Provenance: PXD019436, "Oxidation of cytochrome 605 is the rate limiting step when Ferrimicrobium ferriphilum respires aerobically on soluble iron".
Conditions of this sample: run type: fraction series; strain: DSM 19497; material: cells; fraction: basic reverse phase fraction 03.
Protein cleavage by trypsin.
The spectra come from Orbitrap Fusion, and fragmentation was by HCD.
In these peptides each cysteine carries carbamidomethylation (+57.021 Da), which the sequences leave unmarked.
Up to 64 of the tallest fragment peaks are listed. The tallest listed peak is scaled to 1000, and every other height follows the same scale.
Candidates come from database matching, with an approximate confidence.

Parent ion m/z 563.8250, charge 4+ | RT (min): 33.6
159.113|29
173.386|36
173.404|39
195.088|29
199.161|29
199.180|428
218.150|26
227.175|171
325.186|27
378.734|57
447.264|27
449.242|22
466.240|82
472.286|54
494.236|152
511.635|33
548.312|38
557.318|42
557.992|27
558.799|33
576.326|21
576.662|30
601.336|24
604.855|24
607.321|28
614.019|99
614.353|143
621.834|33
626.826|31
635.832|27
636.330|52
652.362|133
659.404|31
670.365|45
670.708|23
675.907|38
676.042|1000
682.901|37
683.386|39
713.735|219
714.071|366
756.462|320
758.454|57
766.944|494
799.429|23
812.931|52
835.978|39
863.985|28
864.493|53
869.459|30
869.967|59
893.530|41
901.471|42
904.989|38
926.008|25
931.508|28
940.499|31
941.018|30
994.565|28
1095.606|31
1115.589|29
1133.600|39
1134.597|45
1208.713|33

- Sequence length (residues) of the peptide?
  Residues: 23.

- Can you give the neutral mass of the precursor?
  Multiplying (m/z − 1.00728) by 4 gives a neutral mass of 2251.271 Da.

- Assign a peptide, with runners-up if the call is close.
  LLAN(+0.98)LGHPAGVITTHPSAVIAAK
Conf.: 95%

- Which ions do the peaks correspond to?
  GH internal (195.088); a2 (199.180); y2 (218.150); b2 (227.175); PAGV internal (325.186); y8++ (378.734); y9++ (447.264); y16+++ (511.635); y11++ (548.312); y17+++ (557.318); y18+++ (576.326); y18+++ M+1 (576.662); y12++ (604.855); y19+++ (614.019); y19+++ M+1 (614.353); y20+++ (652.362); y7 (659.404); y21+++ (676.042); y14++ (682.901); y22+++ (713.735); y22+++ M+1 (714.071); y8 (756.462); y16++ (766.944); y18++ (863.985); y18++ M+1 (864.493); y9 (893.530); b19++ (926.008); y10 (994.565); y11 (1095.606)

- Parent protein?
  Glycerol-3-phosphate responsive antiterminator (FEAC_21430, A0A0D8FV75), residues 81 to 103.

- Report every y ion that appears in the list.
  y2, y7, y8, y9, y10, y11, y12, y14, y16, y17, y18, y19, y20, y21 and y22.

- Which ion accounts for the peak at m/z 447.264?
  m/z 447.264 is due to y9++, that is, the last 9 residues (HPSAVIAAK), charge 2+.